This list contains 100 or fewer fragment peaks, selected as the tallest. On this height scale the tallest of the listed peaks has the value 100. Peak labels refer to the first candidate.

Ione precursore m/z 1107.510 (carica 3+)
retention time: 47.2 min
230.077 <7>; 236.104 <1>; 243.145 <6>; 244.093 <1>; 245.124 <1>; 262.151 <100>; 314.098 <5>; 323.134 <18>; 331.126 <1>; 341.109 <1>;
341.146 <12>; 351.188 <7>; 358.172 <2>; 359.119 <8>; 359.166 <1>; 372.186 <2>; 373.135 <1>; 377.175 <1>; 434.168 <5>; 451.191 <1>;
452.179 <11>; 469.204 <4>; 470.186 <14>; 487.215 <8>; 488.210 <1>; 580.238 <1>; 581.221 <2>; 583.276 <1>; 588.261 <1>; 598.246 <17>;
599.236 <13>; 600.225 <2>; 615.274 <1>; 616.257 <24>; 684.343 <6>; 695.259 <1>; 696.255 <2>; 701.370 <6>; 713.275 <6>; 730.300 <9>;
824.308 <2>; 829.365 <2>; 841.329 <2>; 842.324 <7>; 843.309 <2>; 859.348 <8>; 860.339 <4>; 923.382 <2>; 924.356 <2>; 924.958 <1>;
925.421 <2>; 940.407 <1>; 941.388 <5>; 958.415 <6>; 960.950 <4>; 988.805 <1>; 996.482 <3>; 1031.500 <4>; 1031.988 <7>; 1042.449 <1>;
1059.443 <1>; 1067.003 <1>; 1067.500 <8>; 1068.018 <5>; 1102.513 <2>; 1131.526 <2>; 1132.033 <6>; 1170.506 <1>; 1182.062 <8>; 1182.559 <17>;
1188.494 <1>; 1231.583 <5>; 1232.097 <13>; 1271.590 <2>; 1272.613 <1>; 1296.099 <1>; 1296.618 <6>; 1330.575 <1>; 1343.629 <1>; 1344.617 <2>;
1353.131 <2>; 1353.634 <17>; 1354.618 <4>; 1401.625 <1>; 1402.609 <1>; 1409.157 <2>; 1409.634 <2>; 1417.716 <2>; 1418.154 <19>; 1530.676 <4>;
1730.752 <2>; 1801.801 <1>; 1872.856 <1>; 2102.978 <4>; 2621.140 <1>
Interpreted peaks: 262.151 y2; 377.175 y3; 701.370 y6; 351.188 y6 2+; 1231.583 y11; 1031.500 y21 2+; 1067.003 y22 2+; 1131.526 y23 2+; 1182.062 y24 2+; 1296.099 y26 2+; 1353.131 y27 2+; 359.119 b3; 487.215 b4; 616.257 b5; 730.300 b6; 859.348 b7; 958.415 b8; 1059.443 b9; 1188.494 b10; 1330.575 b12; 1401.625 b13; 245.124 y2-NH3; 359.166 y3-H2O; 684.343 y6-NH3; 1271.590 y12-NH3; 1344.617 y27-NH3 2+; 1409.157 y28-NH3 2+; 341.109 b3-H2O; 469.204 b4-H2O; 470.186 b4-NH3; 598.246 b5-H2O; 599.236 b5-NH3; 713.275 b6-NH3; 841.329 b7-H2O; 842.324 b7-NH3; 940.407 b8-H2O; 941.388 b8-NH3; 1042.449 b9-NH3; 1170.506 b10-H2O; 331.126 a3; 588.261 a5; 230.077 internal DN; 243.145 internal NK; 244.093 internal EN; 358.172 internal DNK; 372.186 internal NKE; 373.135 internal ENE; 1182.559 y24 2+ isotope
Putative peptide: (ac)-SDNKENEVTEAAAATSETAAGTTQAEPARDSR, probability 90%
PTMs: acetylation on the N-terminus
Molecular formula: C131H214N42O59
Theoretical neutral mass: 3319.5036 Da
Protein: Small ribosomal subunit protein uS5 (rpsE, A0A4Y4B1K9)
Observed mass: 3319.508 Da
Order taken from the database: S1-N3, A14-G21, T22-E26, P27-R29, S31-R32

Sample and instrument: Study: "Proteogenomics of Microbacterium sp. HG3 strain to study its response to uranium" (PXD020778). The sample derives from Microbacterium sp. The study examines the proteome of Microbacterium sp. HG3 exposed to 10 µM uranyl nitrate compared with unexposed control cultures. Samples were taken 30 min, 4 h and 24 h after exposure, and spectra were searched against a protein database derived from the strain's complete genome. Conditions of this sample: strain: HG3. The proteins underwent trypsin digestion. Analysis was carried out on Q Exactive HF.